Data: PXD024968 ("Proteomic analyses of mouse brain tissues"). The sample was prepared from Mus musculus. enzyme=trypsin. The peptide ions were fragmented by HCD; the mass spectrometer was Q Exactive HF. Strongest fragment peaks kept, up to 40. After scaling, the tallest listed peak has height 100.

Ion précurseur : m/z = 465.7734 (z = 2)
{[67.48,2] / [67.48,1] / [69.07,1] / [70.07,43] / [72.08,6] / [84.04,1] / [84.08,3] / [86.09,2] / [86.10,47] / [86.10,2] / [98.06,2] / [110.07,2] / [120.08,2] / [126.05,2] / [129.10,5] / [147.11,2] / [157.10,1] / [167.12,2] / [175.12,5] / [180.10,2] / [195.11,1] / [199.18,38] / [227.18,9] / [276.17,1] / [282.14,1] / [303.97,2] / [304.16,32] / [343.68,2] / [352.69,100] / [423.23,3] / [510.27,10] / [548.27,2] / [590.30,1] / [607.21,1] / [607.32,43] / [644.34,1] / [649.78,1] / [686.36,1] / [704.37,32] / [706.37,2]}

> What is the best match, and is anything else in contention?
- IIPPSFTR | very high, 99%

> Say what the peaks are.
- 70.07: immonium P
- 86.10: immonium L/I
- 120.08: immonium F
- 167.12: internal PP-28
- 175.12: y1
- 195.11: internal PP
- 199.18: a2
- 227.18: b2
- 276.17: y2
- 282.14: internal PPS
- 304.16: y5^2+
- 343.68: y6-18^2+
- 352.69: y6^2+
- 423.23: y3
- 510.27: y4
- 590.30: y5-17
- 607.32: y5
- 686.36: y6-18
- 704.37: y6

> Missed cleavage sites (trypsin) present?
No, none.

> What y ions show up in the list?
y1, y2, y3, y4, y5 and y6.

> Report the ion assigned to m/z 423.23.
The ion y3 gives the peak at m/z 423.23; it corresponds to the last 3 residues (FTR), charge 1+.

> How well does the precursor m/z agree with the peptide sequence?
Calculated m/z: 465.7740; error: -1.3 ppm.